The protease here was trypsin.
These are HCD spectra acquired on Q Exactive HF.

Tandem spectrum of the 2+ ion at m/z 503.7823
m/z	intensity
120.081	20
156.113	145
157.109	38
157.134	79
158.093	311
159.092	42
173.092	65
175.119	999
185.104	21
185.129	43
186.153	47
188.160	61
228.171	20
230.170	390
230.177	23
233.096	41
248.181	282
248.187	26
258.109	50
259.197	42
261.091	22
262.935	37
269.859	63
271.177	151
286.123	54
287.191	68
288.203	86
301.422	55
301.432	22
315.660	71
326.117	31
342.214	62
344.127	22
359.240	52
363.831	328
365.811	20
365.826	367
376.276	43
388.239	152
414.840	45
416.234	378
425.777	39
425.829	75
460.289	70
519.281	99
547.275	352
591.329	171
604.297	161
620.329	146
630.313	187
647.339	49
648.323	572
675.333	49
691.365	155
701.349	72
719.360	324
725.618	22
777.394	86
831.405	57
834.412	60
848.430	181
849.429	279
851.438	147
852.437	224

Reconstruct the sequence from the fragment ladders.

A neutral mass of 1005.550 Da follows from the precursor at m/z 503.7823 with charge 2+.

y-ion ladder, read starting at the C-terminus, from H2O plus a proton (19.018):
y1 175.119: +156.101 = R
y2 288.203: +113.084 = L/I
y3 359.240: +71.037 = A
y4 460.289: +101.049 = T
y5 591.329: +131.040 = M
Last y ion to MH+: 415.23 = tentatively W, or A + D, or E + G, after taking off the terminal +229.16, order unknown

b ladder, starting at 1.007 for a proton, read from the N-terminus:
b1 287.191: +286.184 = G with the terminal +229.16
b2 416.234: +129.043 = E
b3 547.275: +131.041 = M
b4 648.323: +101.048 = T
b5 719.360: +71.037 = A
Interval from the last b ion to the full peptide (MH+ less H2O): 269.19 = tentatively L/I + R, order unknown

So the match is (+229.16)-GEMTALR, and its mass works out to 1005.548 Da. The mass differences alone cannot distinguish L from I.

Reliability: near certain, 99%
Ions assigned:
y1: 175.119
b4: 648.323
cleaved tag: 230.170
b2: 416.234
b3: 547.275
b5: 719.360
y1-NH3: 158.093
b4-H2O: 630.313
y5: 591.329
a5: 691.365
a2: 388.239
y2-NH3: 271.177
a4: 620.329
a3: 519.281
y2: 288.203
internal AL-CO: 157.134
b5-H2O: 701.349
y4: 460.289
b1: 287.191
internal TA: 173.092
y3-NH3: 342.214
y3: 359.240
internal AL: 185.129
a1: 259.197
internal MT: 233.096
y1-H2O: 157.109
internal EM: 261.091